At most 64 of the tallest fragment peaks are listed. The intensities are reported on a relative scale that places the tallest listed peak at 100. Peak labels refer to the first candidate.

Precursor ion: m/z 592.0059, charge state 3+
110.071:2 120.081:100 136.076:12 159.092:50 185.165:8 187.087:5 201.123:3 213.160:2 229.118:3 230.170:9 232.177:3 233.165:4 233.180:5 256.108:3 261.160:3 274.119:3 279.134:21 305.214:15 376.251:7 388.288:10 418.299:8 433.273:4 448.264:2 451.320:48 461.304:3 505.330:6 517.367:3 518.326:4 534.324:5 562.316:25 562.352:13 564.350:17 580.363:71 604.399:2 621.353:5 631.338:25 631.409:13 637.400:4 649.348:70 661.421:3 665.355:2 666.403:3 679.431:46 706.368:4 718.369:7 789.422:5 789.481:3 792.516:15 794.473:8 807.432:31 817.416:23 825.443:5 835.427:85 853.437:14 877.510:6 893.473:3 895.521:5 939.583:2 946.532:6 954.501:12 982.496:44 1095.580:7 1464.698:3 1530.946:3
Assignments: 120.081 -> imm(F), 835.427 -> b5, 580.363 -> y2, 649.348 -> b4, 159.092 -> imm(W), 451.320 -> y1, 679.431 -> y3, 982.496 -> b6, 807.432 -> a5, 631.338 -> b4-H2O, 562.316 -> b3, 817.416 -> b5-H2O, 305.214 -> intact tag, 792.516 -> y4, 562.352 -> y2-H2O, 954.501 -> a6, 185.165 -> int(LV-CO), 376.251 -> b1, 1095.580 -> b7, 621.353 -> a4, 534.324 -> a3, 233.165 -> int(FL-CO), 433.273 -> b2, 261.160 -> int(FL), 201.123 -> int(VE-CO), 274.119 -> int(SW), 661.421 -> y3-H2O, 229.118 -> int(VE), 256.108 -> int(SW-H2O), 213.160 -> int(LV), 939.583 -> y5
Peptide call: (tmtpro)-AGESWFLVEK(tmtpro), probability 99%
Modifications: a TMTpro tag on the N-terminus and a TMTpro tag on K10; Chemical formula: C71[13C]14H130N14[15N]4O22; Theoretical neutral mass: 1772.9958 Da; Mass error: +0.0 ppm; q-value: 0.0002; Species: Rattus norvegicus; Precursor neutral mass: 1772.996 Da

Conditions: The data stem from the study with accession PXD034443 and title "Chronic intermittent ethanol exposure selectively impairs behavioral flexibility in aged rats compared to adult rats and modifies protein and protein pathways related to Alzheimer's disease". Organism(s): Rattus norvegicus. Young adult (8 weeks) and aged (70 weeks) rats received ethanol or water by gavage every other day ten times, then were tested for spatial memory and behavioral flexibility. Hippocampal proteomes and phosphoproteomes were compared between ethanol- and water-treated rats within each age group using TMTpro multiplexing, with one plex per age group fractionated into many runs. Conditions of this sample: material: hippocampus; time: aged (70 weeks old at start); tmt mix: ethanol gavage and water gavage rats; fraction: 7. Digestion enzyme: trypsin. Source instrument: Q Exactive HF.